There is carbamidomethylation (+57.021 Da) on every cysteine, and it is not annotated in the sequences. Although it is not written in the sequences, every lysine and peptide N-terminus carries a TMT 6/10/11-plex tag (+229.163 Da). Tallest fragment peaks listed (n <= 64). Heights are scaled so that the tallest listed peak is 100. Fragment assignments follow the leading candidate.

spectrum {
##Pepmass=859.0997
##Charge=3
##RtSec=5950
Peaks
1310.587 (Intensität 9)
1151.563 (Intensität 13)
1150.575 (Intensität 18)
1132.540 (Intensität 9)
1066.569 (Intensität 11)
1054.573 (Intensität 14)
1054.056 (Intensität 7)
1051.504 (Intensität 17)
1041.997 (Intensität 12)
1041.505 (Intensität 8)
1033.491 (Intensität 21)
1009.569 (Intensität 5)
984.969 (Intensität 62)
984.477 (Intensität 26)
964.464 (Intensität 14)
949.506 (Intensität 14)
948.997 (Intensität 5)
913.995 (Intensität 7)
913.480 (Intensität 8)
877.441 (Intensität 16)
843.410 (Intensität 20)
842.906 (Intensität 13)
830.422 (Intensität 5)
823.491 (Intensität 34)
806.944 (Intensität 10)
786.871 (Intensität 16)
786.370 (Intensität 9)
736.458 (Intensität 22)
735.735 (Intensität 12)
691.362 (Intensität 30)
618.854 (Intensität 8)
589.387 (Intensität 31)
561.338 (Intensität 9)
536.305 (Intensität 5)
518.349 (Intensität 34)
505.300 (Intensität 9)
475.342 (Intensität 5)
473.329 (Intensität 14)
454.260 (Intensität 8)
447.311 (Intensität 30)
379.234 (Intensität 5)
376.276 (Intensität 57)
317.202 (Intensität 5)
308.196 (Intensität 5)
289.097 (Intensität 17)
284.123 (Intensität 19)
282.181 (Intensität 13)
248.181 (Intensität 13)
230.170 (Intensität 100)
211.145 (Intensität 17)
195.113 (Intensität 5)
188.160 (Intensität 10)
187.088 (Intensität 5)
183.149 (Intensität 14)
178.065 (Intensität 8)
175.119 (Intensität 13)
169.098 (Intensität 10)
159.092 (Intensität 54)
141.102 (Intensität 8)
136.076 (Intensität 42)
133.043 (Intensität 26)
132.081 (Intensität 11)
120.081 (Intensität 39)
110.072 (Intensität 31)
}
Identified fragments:
376.276 → y1
447.311 → y2
518.349 → y3
589.387 → y4
736.458 → y5
823.491 → y6
1009.569 → y7
505.300 → b2
691.362 → b4
877.441 → b5
964.464 → b6
1051.504 → b7
1150.575 → b8
1310.587 → b9
1033.491 → b7-H2O
289.097 → CQ internal
120.081 → imm F
133.043 → imm C(cam)
159.092 → imm W
230.170 → intact tag
Suggested sequence: FQGEWSSVCQAGWSFAAAK
Posterior probability: 99%
Close rivals: none close
Mods: only the fixed ones
Molecular formula: C112[13C]8H173N27[15N]2O32S
Calculated mass: 2574.2731 Da
Share of listed intensity explained: 51%
Bonds covered: 14 of 18
Protein: SRCR domain-containing protein (PRSS12, A0ABI7X0T3)
Location: 311-329
Protein's organism: Felis catus

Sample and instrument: The sample originates from Felis catus. The study looks for serum protein biomarkers of feline primary cardiomyopathy with congestive heart failure. Serum from cats with cardiomyopathy and congestive heart failure, cats with asymptomatic cardiomyopathy and healthy cats was compared by TMT-based quantitative proteomics. Each run is a TMT sixplex pool of five samples plus a pooled internal standard. The sample: material: serum. Digestion was done with trypsin. The instrument used was Q Exactive.